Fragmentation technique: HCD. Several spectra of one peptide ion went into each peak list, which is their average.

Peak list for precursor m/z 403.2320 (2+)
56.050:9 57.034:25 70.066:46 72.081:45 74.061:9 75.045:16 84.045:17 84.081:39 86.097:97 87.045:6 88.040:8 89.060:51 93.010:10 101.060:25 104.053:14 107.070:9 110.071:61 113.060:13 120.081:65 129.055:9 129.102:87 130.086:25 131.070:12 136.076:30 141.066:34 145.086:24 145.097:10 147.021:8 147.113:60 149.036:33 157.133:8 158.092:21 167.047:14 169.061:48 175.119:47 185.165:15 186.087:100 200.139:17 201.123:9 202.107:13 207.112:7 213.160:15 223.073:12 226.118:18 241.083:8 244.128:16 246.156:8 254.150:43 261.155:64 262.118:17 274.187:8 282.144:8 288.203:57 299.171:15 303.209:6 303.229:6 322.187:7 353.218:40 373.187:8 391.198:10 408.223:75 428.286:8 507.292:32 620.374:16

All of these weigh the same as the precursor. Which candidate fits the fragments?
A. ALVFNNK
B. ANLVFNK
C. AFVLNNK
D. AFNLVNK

The answer is B, ANLVFNK.

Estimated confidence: firm
Marked peaks: {"72.081": "immonium V", "84.081": "immonium K-NH3", "86.097": "immonium L/I", "120.081": "immonium F", "129.102": "y1-H2O", "130.086": "y1-NH3", "147.113": "y1", "158.092": "a2", "169.061": "b2-NH3", "185.165": "int. LV-CO", "186.087": "b2", "213.160": "int. LV", "244.128": "y2-NH3", "254.150": "y4^2", "261.155": "y2", "262.118": "int. FN", "282.144": "b3-NH3", "299.171": "b3", "391.198": "y3-NH3", "408.223": "y3", "507.292": "y4", "620.374": "y5"}